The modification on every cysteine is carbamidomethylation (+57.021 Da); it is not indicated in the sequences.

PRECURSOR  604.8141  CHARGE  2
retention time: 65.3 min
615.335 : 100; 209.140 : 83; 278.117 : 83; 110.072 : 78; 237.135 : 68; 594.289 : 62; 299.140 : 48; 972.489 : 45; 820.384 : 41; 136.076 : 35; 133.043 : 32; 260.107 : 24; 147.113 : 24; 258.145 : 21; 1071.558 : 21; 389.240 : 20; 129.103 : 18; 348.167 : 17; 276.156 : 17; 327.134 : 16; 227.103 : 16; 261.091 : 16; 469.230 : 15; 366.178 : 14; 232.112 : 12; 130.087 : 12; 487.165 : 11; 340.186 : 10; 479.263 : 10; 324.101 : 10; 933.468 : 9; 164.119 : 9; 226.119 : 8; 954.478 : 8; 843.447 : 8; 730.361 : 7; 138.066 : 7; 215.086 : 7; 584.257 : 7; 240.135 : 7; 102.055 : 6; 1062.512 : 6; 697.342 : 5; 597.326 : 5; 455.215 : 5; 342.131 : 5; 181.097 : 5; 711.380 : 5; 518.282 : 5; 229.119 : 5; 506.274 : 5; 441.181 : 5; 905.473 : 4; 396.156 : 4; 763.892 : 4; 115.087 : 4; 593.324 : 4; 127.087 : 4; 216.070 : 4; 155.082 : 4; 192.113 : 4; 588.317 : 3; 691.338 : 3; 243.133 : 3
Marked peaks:
147.113	y1
276.156	y2
389.240	y3
518.282	y4
615.335	y5
730.361	y6
843.447	y7
972.489	y8
1071.558	y9
237.135	b2
366.178	b3
479.263	b4
594.289	b5
691.338	b6
820.384	b7
933.468	b8
1062.512	b9
129.103	y1-H2O
130.087	y1-NH3
258.145	y2-H2O
597.326	y5-H2O
954.478	y8-H2O
348.167	b3-H2O
209.140	a2
905.473	a8
227.103	int PE
229.119	int VE
243.133	int EI
340.186	int PEI
342.131	int DPE
455.215	int EIDP
469.230	int PEIQ(+0.98)
102.055	Imm-E
110.072	Imm-H
Peptide: HVEIDPEIQ(+0.98)K
P(correct): 0.99
Mods: deamidation on Q9
Theoretical neutral mass: 1207.6085 Da
Mass error: +4.3 ppm
Share of listed intensity explained: 66%
Backbone bonds with an ion: 9 of 9
Source protein: Keratin, type II cytoskeletal 4 (KRT4, P19013)
Neutral mass: 1207.614 Da
Residues whose order the peaks leave open: none

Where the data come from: Source organism: Homo sapiens. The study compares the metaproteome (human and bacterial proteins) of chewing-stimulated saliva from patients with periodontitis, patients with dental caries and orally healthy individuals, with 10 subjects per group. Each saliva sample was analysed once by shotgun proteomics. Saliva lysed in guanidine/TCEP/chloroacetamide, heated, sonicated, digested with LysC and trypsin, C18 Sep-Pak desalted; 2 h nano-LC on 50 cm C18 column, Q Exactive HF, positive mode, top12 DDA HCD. Recorded for this sample: material: stimulated saliva; extract: LysC and trypsin digest; method: nano-LC C18 reversed phase, Q Exactive HF, top12 DDA HCD. Fragmentation by HCD.